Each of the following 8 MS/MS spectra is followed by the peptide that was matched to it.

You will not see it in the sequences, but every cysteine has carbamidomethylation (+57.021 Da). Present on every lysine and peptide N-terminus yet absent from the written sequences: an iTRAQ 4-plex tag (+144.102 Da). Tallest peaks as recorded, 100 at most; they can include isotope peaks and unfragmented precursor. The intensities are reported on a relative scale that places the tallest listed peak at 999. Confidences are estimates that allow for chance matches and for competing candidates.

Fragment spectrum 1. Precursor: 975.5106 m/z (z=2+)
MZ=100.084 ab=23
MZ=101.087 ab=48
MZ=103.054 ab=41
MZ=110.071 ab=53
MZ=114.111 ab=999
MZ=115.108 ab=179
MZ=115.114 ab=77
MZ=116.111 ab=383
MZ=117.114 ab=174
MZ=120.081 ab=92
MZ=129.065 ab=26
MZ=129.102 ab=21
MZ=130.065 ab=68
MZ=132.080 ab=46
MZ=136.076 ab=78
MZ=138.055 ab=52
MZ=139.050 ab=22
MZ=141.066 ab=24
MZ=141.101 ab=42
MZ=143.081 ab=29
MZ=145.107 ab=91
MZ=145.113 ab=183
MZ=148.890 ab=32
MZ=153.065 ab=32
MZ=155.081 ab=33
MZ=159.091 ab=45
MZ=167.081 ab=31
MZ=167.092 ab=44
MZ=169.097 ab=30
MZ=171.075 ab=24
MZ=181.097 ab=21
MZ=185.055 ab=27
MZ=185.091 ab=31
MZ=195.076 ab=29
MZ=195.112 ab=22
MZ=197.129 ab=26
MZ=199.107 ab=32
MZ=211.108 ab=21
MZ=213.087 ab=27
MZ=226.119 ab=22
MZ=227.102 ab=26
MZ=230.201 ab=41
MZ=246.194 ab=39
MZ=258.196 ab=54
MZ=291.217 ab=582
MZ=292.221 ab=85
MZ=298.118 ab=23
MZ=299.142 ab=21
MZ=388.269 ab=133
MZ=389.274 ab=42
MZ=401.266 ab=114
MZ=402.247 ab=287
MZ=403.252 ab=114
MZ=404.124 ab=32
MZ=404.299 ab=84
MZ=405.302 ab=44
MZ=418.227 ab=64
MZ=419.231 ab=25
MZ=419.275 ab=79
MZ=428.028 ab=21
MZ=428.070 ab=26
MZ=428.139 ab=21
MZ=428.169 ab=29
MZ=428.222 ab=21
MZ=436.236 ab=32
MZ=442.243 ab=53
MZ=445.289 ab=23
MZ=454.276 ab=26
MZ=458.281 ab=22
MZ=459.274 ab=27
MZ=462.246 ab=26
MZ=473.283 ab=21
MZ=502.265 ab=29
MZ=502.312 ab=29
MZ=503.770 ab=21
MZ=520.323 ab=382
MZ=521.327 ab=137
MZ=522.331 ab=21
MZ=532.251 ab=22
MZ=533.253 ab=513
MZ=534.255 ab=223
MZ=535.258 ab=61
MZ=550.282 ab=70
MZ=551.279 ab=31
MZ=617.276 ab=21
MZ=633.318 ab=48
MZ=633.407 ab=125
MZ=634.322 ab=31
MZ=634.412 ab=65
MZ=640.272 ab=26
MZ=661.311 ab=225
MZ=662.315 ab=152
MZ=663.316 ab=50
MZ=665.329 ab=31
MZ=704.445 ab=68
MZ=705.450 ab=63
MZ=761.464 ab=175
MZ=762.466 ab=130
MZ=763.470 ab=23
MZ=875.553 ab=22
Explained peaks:
114.111  tag reporter
115.108  tag reporter
115.114  tag reporter
116.111  tag reporter
117.114  tag reporter
129.065  int. GA
159.091  immonium W
230.201  a1
258.196  b1
291.217  y1
292.221  y1 13C
401.266  y2-18
402.247  y2-17
403.252  y2-17 13C
404.124  int. CDQ
418.227  b2
419.231  b2 13C
419.275  y2
502.312  y3-18
520.323  y3
521.327  y3 13C
522.331  y3 13C2
533.253  b3
534.255  b3 13C
535.258  b3 13C2
633.318  a4
633.407  y4
634.322  a4 13C
634.412  y4 13C
661.311  b4
662.315  b4 13C
663.316  b4 13C2
704.445  y5
705.450  y5 13C
761.464  y6
762.466  y6 13C
763.470  y6 13C2
Top hit: ICDQWDNLGALTQK, very strong
Mods: only the fixed ones
Molecular formula: C79[13C]6H136N22[15N]2O26S
Calculated monoisotopic mass: 1948.9920 Da
Mass error: +7.5 ppm
Protein match: Alpha-actinin-1 (ACTN1, P12814)

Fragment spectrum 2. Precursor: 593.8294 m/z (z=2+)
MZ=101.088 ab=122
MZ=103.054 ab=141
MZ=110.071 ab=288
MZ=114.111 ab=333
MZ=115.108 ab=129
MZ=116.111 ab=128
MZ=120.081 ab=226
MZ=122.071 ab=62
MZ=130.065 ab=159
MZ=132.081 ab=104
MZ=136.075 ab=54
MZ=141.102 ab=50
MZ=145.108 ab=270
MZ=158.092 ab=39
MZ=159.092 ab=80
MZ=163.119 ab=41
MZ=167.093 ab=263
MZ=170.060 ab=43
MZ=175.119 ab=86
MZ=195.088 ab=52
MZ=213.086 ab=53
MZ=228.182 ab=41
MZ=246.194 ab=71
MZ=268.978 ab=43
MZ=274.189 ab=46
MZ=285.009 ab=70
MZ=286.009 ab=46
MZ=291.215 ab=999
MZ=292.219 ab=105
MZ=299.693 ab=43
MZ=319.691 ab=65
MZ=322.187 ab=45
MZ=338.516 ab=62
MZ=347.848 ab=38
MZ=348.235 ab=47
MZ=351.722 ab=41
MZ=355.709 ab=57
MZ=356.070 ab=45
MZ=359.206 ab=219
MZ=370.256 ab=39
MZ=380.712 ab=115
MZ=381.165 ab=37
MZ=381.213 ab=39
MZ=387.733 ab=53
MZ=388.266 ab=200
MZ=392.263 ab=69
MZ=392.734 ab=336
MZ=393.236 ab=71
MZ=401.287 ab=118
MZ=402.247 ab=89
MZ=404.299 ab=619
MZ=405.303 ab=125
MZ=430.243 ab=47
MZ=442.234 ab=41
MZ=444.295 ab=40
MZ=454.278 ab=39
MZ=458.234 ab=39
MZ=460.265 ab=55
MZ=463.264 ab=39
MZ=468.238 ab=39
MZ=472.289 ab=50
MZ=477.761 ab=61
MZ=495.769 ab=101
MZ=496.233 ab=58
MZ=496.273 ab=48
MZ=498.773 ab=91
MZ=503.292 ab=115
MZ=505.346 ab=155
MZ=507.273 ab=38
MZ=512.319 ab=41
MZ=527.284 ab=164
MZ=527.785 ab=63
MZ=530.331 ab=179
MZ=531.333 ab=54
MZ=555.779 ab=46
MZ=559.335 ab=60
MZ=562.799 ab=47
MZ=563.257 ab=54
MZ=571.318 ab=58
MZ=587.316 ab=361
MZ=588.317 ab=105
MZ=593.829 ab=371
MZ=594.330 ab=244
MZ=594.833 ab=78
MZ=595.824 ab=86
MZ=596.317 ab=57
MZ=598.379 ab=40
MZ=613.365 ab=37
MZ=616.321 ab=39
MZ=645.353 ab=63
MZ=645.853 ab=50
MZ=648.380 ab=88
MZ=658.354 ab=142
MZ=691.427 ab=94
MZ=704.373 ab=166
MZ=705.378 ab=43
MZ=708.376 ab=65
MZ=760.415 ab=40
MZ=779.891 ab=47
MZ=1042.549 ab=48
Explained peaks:
114.111  tag reporter
115.108  tag reporter
116.111  tag reporter
136.075  immonium Y
145.108  cleaved tag
159.092  immonium W
274.189  y1-17
291.215  y1
292.219  y1 13C
404.299  y2
405.303  y2 13C
468.238  a3
496.233  b3
505.346  y3
593.829  precursor^2
594.330  precursor^2 13C
594.833  precursor^2 13C2
691.427  y4
Top hit: YGMWTIK, strong
Mods: only the fixed ones
Molecular formula: C51[13C]6H87N11[15N]2O12S
Calculated monoisotopic mass: 1185.6460 Da
Mass error: -1.5 ppm
Protein match: Complement C5 (C5, P01031)

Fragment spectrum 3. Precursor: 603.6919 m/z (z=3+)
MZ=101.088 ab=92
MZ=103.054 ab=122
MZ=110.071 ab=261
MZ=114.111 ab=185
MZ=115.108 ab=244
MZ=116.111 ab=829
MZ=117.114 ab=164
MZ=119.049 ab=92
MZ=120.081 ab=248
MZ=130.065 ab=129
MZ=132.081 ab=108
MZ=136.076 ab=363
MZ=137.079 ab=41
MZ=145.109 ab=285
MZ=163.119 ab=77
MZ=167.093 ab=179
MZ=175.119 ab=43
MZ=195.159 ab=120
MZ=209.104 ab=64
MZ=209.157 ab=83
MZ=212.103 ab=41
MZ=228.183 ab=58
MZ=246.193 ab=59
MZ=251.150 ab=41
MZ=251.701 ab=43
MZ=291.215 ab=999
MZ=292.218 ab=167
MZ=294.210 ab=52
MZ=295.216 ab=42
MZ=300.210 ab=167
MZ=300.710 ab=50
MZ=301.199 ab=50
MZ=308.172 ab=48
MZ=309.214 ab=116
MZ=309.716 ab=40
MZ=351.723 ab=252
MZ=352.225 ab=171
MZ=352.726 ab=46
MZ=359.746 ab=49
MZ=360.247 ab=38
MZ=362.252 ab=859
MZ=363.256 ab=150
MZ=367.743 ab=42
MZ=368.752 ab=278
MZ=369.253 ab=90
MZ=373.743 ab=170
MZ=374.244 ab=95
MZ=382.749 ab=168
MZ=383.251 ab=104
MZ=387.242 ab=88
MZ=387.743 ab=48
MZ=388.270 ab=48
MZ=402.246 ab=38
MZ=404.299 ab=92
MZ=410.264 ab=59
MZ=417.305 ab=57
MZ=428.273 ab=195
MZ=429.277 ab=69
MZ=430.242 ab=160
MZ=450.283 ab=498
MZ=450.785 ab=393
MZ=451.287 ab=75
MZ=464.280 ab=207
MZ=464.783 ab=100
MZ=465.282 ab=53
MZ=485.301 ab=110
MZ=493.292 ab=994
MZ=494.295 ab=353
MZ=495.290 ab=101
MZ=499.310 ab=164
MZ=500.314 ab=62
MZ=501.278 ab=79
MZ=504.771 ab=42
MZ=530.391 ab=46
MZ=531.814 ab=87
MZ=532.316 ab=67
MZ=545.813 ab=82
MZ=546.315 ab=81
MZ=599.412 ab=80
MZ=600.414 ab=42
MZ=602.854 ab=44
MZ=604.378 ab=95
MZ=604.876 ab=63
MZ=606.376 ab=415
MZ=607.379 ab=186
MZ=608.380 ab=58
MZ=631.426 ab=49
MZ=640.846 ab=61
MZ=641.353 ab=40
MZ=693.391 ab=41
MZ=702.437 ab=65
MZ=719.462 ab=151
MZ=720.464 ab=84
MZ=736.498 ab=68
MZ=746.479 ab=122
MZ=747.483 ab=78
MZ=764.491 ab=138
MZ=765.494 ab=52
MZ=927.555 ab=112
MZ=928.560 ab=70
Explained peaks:
114.111  tag reporter
115.108  tag reporter
116.111  tag reporter
117.114  tag reporter
120.081  immonium F
136.076  immonium Y
137.079  immonium Y 13C
145.109  cleaved tag
209.157  b1^2
291.215  y1
292.218  y1 13C
300.210  b3-18^2
300.710  b3-18^2 13C
309.214  b3^2
309.716  b3^2 13C
351.723  y5-17^2
352.225  y5-17^2 13C
352.726  y5-17^2 13C2
362.252  y2
363.256  y2 13C
373.743  b4-18^2
374.244  b4-18^2 13C
382.749  b4^2
383.251  b4^2 13C
417.305  b1
464.280  b5^2
464.783  b5^2 13C
465.282  b5^2 13C2
493.292  y3
494.295  y3 13C
530.391  b2
545.813  b6^2
546.315  b6^2 13C
599.412  b3-18
600.414  b3-18 13C
606.376  y4
607.379  y4 13C
608.380  y4 13C2
702.437  y5-17
719.462  y5
720.464  y5 13C
736.498  a4
746.479  b4-18
747.483  b4-18 13C
764.491  b4
765.494  b4 13C
927.555  b5
928.560  b5 13C
Top hit: KLSFYYLIMAK, very strong
Mods: only the fixed ones
Molecular formula: C80[13C]9H141N16[15N]3O18S
Calculated monoisotopic mass: 1808.0636 Da
Mass error: -5.4 ppm
Protein match: Alpha-2-macroglobulin (A2M, P01023)

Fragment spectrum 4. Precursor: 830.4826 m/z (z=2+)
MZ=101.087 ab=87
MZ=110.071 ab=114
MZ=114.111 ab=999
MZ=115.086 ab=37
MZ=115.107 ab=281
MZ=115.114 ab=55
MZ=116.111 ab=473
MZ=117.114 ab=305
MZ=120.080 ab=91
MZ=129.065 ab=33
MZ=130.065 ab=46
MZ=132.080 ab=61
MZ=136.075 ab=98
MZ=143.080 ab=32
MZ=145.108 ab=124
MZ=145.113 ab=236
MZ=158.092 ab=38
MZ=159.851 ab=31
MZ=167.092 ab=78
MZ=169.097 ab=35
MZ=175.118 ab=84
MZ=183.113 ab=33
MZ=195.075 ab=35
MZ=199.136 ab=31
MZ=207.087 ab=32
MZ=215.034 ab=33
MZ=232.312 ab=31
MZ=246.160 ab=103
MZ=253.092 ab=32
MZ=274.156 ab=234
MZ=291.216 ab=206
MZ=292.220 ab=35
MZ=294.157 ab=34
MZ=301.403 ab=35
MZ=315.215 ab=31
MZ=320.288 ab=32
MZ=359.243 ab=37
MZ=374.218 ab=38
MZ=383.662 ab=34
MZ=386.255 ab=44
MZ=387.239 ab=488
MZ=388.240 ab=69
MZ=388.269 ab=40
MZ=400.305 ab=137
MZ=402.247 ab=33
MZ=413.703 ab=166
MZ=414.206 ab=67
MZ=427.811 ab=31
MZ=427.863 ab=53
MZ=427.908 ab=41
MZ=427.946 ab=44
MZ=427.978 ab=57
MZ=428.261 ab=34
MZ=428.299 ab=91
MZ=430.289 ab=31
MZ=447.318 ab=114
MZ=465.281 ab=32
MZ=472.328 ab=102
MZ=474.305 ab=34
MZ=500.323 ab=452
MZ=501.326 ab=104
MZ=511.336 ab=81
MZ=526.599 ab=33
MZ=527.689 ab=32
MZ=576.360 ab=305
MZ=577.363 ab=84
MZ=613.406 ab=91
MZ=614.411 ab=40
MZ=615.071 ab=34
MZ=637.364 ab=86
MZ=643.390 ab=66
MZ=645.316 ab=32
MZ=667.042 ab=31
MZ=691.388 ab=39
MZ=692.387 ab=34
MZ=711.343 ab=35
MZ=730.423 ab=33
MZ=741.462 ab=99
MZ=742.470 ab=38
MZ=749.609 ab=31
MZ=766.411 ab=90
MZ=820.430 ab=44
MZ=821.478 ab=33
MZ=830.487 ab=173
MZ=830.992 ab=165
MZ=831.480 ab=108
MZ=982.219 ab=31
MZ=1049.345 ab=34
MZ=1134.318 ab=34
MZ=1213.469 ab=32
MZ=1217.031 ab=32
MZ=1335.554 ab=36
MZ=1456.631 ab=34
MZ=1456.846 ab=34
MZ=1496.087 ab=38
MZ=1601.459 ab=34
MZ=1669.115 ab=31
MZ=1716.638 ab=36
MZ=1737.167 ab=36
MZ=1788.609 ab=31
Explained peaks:
114.111  tag reporter
115.107  tag reporter
115.114  tag reporter
116.111  tag reporter
117.114  tag reporter
246.160  a1
274.156  b1
291.216  y1
292.220  y1 13C
359.243  a2
387.239  b2
388.240  b2 13C
430.289  y2-17
447.318  y2
472.328  a3
500.323  b3
501.326  b3 13C
576.360  y3
577.363  y3 13C
613.406  b4
614.411  b4 13C
637.364  y9^2
691.388  y4
692.387  y4 13C
741.462  b5
742.470  b5 13C
820.430  y5
821.478  precursor-18^2
830.487  precursor^2
830.992  precursor^2 13C
Top hit: EILLQVEDERK, very strong
Mods: only the fixed ones
Molecular formula: C67[13C]6H126N18[15N]2O23
Calculated monoisotopic mass: 1658.9447 Da
Mass error: +3.6 ppm
Protein match: Myosin-11 (MYH11, P35749)

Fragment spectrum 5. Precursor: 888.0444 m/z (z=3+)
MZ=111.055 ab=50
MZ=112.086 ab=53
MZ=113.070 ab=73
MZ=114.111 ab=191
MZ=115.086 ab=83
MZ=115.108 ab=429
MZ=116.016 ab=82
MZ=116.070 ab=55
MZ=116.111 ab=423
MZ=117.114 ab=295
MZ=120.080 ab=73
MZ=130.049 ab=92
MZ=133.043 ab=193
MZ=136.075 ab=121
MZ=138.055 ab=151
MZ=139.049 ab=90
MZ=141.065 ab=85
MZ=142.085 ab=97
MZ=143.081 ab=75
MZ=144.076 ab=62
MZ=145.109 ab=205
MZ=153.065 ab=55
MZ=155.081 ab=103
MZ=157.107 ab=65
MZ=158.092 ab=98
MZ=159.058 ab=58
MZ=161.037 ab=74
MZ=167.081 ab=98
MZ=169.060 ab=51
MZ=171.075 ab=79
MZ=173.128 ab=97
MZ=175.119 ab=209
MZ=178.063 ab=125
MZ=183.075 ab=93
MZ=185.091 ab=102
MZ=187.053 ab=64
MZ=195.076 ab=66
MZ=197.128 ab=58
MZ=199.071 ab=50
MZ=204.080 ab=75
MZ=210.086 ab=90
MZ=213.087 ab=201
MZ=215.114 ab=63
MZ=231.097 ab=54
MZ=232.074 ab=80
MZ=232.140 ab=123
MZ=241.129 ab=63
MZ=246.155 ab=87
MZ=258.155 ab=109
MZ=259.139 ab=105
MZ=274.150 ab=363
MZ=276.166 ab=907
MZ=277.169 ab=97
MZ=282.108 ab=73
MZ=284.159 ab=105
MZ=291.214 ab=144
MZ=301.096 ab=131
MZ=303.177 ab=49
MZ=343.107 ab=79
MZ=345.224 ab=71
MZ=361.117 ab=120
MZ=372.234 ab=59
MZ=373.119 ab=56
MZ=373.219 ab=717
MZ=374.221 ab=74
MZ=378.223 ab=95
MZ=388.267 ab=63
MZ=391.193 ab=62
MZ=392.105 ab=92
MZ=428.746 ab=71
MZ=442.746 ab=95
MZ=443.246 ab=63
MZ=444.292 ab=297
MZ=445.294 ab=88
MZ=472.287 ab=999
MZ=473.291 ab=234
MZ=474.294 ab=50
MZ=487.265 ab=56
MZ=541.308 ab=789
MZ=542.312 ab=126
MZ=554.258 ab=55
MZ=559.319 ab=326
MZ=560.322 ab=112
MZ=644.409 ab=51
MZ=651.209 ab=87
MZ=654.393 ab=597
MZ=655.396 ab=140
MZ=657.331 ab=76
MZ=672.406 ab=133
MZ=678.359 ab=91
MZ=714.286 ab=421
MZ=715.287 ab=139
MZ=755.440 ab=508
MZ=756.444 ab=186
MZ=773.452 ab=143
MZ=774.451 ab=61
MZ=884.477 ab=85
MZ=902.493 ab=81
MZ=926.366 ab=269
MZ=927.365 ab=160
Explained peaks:
112.086  immonium R-17
114.111  tag reporter
115.108  tag reporter
116.111  tag reporter
117.114  tag reporter
133.043  immonium C(cam)
136.075  immonium Y
145.109  cleaved tag
157.107  y1-18
158.092  y1-17
175.119  y1
185.091  int. DP-28
204.080  int. AC-28
213.087  int. DP
231.097  int. TE
232.074  int. AC
246.155  a1
258.155  y2-18
259.139  y2-17
274.150  b1
276.166  y2
277.169  y2 13C
343.107  int. EAC-18
345.224  a2
361.117  int. EAC
373.119  int. PDC
373.219  b2
374.221  b2 13C
391.193  y3
392.105  int. ACC
444.292  a3
445.294  a3 13C
472.287  b3
473.291  b3 13C
474.294  b3 13C2
541.308  b4-18
542.312  b4-18 13C
554.258  y4
559.319  b4
560.322  b4 13C
644.409  a5
651.209  int. PDCYD
654.393  b5-18
655.396  b5-18 13C
672.406  b5
714.286  y5
715.287  y5 13C
755.440  b6-18
756.444  b6-18 13C
773.452  b6
774.451  b6 13C
884.477  b7-18
902.493  b7
926.366  y7
927.365  y7 13C
Top hit: EVVSLTEACCAEGADPDCYDTR, very strong
Mods: only the fixed ones
Molecular formula: C104[13C]3H168N29[15N]O43S3
Calculated monoisotopic mass: 2661.1115 Da
Mass error: -0.0 ppm
Protein match: Vitamin D-binding protein (GC, P02774)

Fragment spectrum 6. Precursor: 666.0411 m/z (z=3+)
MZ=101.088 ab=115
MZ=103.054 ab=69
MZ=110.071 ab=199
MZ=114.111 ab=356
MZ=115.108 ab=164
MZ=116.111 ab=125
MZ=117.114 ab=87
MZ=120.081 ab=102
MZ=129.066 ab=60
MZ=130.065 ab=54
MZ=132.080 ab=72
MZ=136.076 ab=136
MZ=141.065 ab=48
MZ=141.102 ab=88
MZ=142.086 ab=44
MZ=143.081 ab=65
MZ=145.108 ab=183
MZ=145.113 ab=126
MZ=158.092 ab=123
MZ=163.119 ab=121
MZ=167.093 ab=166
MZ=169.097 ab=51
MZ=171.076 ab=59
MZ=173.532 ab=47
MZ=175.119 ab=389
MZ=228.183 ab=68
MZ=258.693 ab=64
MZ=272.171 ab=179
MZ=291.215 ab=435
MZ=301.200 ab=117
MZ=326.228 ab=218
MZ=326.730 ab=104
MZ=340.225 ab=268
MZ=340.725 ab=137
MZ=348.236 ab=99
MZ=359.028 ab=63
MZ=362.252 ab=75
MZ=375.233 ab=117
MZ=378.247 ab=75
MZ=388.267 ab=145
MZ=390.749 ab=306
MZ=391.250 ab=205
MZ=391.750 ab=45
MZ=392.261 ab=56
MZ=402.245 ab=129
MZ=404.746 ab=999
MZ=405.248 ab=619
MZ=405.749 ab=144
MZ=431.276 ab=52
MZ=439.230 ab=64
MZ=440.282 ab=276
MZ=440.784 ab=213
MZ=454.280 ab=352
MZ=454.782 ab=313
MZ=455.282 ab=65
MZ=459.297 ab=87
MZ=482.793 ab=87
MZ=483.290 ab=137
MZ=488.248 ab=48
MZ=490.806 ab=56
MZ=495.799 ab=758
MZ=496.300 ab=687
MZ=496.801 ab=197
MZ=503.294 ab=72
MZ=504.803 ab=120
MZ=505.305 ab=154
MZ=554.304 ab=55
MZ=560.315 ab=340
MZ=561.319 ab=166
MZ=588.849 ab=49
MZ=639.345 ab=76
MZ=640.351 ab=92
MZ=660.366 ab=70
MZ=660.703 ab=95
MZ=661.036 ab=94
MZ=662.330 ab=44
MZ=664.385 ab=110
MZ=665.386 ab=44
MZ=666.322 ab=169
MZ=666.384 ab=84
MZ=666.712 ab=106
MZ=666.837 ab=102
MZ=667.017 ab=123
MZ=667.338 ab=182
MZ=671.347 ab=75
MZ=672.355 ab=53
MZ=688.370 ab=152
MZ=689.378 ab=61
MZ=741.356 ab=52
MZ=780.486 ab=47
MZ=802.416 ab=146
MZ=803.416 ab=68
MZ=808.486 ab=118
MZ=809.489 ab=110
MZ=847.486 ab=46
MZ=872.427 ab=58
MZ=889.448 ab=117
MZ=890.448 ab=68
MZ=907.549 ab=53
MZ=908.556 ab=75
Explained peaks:
114.111  tag reporter
115.108  tag reporter
116.111  tag reporter
117.114  tag reporter
136.076  immonium Y
145.108  cleaved tag
158.092  y1-17
175.119  y1
258.693  b2^2
340.225  b3^2
340.725  b3^2 13C
375.233  y3
404.746  b4^2
405.248  b4^2 13C
405.749  b4^2 13C2
454.280  b5^2
454.782  b5^2 13C
455.282  b5^2 13C2
495.799  b6-18^2
496.300  b6-18^2 13C
496.801  b6-18^2 13C2
503.294  y4
504.803  b6^2
560.315  y5
561.319  y5 13C
588.849  b8-18^2
660.366  precursor-17^3
660.703  precursor-17^3 13C
661.036  precursor-17^3 13C2
671.347  y6-17
672.355  y6-17 13C
688.370  y6
689.378  y6 13C
780.486  a4
802.416  y7
803.416  y7 13C
808.486  b4
809.489  b4 13C
872.427  y8-17
889.448  y8
890.448  y8 13C
907.549  b5
Top hit: VKYEVTVSNQGQSLR, very strong
Mods: only the fixed ones
Molecular formula: C81[13C]6H146N24[15N]2O27
Calculated monoisotopic mass: 1995.0993 Da
Mass error: +1.1 ppm
Protein match: Integrin alpha-7 (ITGA7, Q13683)

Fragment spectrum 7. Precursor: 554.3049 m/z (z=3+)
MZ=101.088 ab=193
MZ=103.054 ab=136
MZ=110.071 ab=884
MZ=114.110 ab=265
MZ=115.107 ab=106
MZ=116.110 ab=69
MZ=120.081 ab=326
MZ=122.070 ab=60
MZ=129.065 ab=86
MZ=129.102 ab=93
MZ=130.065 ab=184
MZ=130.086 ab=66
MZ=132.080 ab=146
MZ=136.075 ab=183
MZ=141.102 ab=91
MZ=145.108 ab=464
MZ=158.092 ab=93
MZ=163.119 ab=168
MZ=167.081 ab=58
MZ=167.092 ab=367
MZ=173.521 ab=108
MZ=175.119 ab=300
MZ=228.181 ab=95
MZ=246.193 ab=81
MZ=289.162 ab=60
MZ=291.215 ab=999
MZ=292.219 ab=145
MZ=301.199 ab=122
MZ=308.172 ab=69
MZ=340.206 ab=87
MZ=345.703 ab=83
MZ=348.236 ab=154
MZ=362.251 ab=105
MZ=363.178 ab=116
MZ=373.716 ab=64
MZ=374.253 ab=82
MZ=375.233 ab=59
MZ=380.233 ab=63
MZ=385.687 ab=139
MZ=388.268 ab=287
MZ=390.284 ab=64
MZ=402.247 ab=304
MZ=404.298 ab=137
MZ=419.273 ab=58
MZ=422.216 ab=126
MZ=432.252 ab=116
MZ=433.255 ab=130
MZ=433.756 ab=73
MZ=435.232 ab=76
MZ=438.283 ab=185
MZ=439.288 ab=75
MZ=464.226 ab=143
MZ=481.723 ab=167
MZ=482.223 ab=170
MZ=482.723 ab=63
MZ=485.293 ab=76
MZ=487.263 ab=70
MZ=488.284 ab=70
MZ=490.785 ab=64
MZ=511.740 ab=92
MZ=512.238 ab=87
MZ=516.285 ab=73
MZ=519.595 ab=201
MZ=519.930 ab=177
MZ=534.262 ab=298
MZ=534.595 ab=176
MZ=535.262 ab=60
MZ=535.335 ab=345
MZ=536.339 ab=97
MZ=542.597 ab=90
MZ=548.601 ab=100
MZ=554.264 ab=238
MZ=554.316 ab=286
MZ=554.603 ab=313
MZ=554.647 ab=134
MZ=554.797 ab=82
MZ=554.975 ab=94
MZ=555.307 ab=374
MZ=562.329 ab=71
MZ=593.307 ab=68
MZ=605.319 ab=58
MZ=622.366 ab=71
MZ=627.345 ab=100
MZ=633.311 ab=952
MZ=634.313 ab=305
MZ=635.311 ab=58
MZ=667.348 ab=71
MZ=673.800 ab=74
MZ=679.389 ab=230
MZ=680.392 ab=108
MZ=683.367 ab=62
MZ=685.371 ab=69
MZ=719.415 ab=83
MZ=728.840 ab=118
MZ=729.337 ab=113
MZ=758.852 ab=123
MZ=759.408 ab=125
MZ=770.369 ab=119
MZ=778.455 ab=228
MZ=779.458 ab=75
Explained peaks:
110.071  immonium H
114.110  tag reporter
115.107  tag reporter
116.110  tag reporter
120.081  immonium F
136.075  immonium Y
145.108  cleaved tag
291.215  y1
292.219  y1 13C
308.172  b1
385.687  b6^2
422.216  b3
438.283  y2
439.288  y2 13C
535.335  y3
536.339  y3 13C
605.319  a5
622.366  y4
633.311  b5
634.313  b5 13C
635.311  b5 13C2
679.389  y5
680.392  y5 13C
770.369  b6
778.455  y6
779.458  y6 13C
Top hit: YGGPNHIVGSPFK, very strong
Mods: only the fixed ones
Molecular formula: C72[13C]6H117N19[15N]2O19
Calculated monoisotopic mass: 1659.8977 Da
Mass error: -2.9 ppm
Protein match: Filamin-B (FLNB, O75369)

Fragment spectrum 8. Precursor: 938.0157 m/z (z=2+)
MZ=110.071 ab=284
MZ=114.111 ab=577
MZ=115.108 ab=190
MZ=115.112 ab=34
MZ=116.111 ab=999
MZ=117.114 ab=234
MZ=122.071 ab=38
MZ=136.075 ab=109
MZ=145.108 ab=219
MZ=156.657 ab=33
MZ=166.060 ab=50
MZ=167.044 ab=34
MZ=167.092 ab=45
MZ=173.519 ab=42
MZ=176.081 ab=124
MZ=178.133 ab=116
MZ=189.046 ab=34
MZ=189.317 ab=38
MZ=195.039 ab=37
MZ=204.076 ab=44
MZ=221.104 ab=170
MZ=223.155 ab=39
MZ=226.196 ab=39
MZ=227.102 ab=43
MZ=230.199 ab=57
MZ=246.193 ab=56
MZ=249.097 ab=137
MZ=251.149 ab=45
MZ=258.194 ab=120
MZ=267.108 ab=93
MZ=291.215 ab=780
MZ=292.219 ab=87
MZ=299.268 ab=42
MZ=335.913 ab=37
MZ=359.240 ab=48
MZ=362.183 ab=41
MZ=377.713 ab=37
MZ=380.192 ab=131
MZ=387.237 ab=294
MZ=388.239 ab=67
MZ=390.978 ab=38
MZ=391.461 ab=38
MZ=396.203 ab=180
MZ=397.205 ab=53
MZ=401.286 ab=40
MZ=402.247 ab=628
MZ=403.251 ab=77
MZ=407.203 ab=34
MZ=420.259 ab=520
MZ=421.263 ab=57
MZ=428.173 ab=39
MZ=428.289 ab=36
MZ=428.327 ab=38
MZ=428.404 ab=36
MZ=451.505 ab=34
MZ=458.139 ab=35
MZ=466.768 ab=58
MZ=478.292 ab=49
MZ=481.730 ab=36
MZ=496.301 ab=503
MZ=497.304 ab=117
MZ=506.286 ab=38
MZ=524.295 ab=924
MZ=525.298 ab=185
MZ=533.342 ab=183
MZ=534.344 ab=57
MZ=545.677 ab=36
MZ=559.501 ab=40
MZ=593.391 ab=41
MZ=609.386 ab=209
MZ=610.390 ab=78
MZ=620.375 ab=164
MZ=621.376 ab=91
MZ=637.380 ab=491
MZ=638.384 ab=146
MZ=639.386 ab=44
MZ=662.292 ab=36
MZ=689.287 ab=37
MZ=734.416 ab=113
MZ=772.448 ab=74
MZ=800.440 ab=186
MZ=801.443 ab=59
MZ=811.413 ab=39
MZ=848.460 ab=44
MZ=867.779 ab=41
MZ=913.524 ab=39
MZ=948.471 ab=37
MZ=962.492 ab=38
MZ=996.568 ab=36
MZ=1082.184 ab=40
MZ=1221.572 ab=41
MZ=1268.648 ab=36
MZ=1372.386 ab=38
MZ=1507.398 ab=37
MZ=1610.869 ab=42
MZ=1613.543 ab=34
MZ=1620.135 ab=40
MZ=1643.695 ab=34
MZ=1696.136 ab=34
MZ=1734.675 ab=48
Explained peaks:
110.071  immonium H
114.111  tag reporter
115.108  tag reporter
115.112  tag reporter
116.111  tag reporter
117.114  tag reporter
136.075  immonium Y
145.108  cleaved tag
223.155  int. HL-28
230.199  a1
249.097  int. EH-18
251.149  int. HL
258.194  b1
267.108  int. EH
291.215  y1
292.219  y1 13C
359.240  a2
362.183  int. EHL-18
380.192  int. EHL
387.237  b2
388.239  b2 13C
402.247  y2-18
403.251  y2-18 13C
420.259  y2
421.263  y2 13C
496.301  a3
497.304  a3 13C
506.286  b3-18
524.295  b3
525.298  b3 13C
533.342  y3
534.344  y3 13C
609.386  a4
610.390  a4 13C
620.375  y4
621.376  y4 13C
637.380  b4
638.384  b4 13C
639.386  b4 13C2
734.416  y5
772.448  a5
800.440  b5
801.443  b5 13C
848.460  y6
913.524  b6
Top hit: LEHLYLNNNSIEK, very strong
Mods: only the fixed ones
Molecular formula: C78[13C]6H135N21[15N]2O25
Calculated monoisotopic mass: 1874.0141 Da
Mass error: +1.4 ppm
Protein match: Prolargin (PRELP, P51888)

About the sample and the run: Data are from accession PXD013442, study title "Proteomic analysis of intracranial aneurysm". The sample comes from Homo sapiens. Recorded for this sample: material: brain vessel tissue; groups in itraq mix: control and three intracranial aneurysm subgroups (pooled). Protein cleavage by trypsin. MS/MS on LTQ Orbitrap, fragmentation by HCD.